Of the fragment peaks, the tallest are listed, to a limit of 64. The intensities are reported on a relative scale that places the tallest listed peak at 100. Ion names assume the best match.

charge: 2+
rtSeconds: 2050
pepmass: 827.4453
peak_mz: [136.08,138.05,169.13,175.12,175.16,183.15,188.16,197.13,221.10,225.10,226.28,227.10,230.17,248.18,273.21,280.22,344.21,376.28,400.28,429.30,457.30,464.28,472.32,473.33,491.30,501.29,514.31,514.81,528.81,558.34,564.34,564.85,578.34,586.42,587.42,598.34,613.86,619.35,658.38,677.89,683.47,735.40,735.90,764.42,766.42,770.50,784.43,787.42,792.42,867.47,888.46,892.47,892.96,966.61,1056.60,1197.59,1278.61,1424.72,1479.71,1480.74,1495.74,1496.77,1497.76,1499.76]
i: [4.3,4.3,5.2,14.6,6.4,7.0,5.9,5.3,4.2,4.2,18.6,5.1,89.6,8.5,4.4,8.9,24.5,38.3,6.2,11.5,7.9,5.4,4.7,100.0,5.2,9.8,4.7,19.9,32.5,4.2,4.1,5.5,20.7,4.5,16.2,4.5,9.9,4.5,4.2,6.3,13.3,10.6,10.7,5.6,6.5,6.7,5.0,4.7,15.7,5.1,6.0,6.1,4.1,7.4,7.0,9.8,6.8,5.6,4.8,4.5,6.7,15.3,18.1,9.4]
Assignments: 376.28: y1, 491.30: y2, 619.35: y3, 766.42: y4, 867.47: y5, 1197.59: y9, 344.21: b1, 457.30: b2, 514.31: b3, 658.38: b5, 787.42: b6, 888.46: b7, 1278.61: b10, 429.30: a2, 230.17: whole tag
Best hit: [TMT6plex]-NIGGSETFQDK[TMT6plex]
Estimated confidence: 99%
Elemental formula: C66[13C]8H118N16[15N]2O24 | Mass error: -0.9 ppm | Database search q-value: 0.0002 | Protein: Apoptosis-resistant E3 ubiquitin protein ligase 1 (AREL1, O15033) | Location: 432-442 | Taxon: Homo sapiens | Observed mass: 1652.876 Da | Order not fixed by the main ion series: G4-S5

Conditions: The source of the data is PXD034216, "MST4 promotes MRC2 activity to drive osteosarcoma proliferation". Species of origin: Homo sapiens. Experimental condition: strain: SaOS-2; material: osteosarcoma cells; tmt mix: MST4 overexpression and empty vector control, three replicates each. Digested with trypsin. Instrument: Orbitrap Fusion, HCD.